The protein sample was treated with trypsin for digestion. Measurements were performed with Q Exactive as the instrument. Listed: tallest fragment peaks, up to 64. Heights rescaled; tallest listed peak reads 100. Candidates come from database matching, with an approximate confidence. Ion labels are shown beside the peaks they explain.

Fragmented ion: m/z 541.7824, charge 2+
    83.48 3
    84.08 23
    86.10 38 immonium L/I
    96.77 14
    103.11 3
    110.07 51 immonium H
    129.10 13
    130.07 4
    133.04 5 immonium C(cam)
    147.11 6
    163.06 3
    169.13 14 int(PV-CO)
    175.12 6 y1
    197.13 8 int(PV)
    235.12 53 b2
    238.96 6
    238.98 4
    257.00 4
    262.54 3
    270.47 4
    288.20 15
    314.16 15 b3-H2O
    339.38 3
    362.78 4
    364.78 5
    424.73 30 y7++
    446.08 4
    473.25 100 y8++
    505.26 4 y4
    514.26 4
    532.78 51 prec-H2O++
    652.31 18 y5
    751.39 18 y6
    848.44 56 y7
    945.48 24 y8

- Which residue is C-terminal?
  Arginine (R).

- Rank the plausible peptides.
  HPPVFGLC[Carbamidomethyl]R
Confidence: 99%

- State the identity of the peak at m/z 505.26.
  The peak at m/z 505.26 comes from y4, that is, the last 4 residues (GLCR), charge 1+.

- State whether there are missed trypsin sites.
  Missed sites: 0.

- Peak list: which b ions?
  b2.